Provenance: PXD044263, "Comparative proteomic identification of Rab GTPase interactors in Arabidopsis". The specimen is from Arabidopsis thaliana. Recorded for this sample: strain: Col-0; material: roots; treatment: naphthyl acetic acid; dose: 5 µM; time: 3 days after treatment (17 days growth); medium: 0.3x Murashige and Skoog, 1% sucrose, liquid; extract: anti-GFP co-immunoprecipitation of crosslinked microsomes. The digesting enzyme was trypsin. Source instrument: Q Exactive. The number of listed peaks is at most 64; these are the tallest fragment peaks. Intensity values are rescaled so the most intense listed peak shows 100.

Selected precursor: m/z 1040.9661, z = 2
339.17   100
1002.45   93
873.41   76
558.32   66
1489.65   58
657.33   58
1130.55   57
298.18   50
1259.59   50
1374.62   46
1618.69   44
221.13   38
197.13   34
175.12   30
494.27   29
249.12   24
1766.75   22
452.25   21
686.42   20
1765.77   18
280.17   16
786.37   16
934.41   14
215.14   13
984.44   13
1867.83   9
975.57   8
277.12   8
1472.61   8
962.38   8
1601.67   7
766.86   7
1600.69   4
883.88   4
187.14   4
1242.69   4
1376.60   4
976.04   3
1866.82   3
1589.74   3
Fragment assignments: 175.12: y1 +R, 494.27: y4 +GYV, 657.33: y5 +Y, 786.37: y6 +E, 873.41: y7 +S, 1002.45: y8 +E, 1130.55: y9 +K, 1259.59: y10 +E, 1374.62: y11 +D, 1489.65: y12 +D, 1618.69: y13 +E, 1765.77: y14 +F, 1866.82: y15 +T, 984.44: y16(2+) +T, 215.14: b2 +LT, 1472.61: y12-NH3, 1600.69: y13-H2O, 1601.67: y13-NH3, 197.13: b2-H2O, 298.18: b3-H2O, 187.14: a2, 221.13: TF-CO internal, 249.12: TF internal, 277.12: FE internal
Plausible peptides:
1. LTTFEDDEKESEYGYVR (almost certain, 99%)
Modified residues: none | Molecular formula: C91H133N21O35 | Calculated monoisotopic mass: 2079.9273 Da | Matched intensity: 72% | Backbone bonds with an ion: 14 of 16 | Protein match: V-type proton ATPase catalytic subunit A (VHA-A, O23654) | Residues: 9-25 | Neutral mass: 2079.918 Da